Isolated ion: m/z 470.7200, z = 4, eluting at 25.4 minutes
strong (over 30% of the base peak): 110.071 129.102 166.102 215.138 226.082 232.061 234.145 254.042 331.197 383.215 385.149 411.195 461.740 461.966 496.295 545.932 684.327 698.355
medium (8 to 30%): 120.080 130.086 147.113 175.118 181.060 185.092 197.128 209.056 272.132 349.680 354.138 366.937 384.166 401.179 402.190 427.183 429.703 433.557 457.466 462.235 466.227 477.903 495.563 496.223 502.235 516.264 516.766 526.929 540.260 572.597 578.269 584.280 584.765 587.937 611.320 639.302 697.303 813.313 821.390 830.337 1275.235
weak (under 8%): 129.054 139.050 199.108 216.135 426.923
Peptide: EN(+0.98)GFDREPLHSEHPSK (prob. 0.90); ENGFDREPLHSEHPSK at M+1 (prob. 0.10)
Deamidation and a 13C precursor both add about 1 Da.
Molecular formula: C80H118N24O29
Calculated mass: 1878.8497 Da
Matched intensity: 42%
Backbone bonds with an ion: 10 of 15
Source protein: Protein CBFA2T1 (RUNX1T1, Q06455)
Species: Homo sapiens
Neutral mass: 1878.851 Da
Stretches of unproven order: D5-E7, P8-L9, S11-H13
Fragment ions, taking the likeliest candidate:
* 147.113 = y1 +K
* 234.145 = y2 +S
* 331.197 = y3 +P
* 166.102 = y3 2+
* 684.327 = y6 +SEH
* 821.390 = y7 +H
* 411.195 = y7 2+
* 516.264 = y9 2+ +PL
* 477.903 = y12 3+ +DRE
* 526.929 = y13 3+ +F
* 545.932 = y14 3+ +G
* 584.280 = y15 3+ +N(+0.98)
* 129.102 = y1-H2O
* 130.086 = y1-NH3
* 216.135 = y2-H2O
* 402.190 = y7-H2O 2+
* 354.138 = int(HSE)
* 401.179 = int(DRE)
* 110.071 = imm(H)
* 120.080 = imm(F)
* 516.766 = y9 2+ iso1

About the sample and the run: This sample is of Homo sapiens origin. Protease used: trypsin. The spectra were recorded with HCD fragmentation.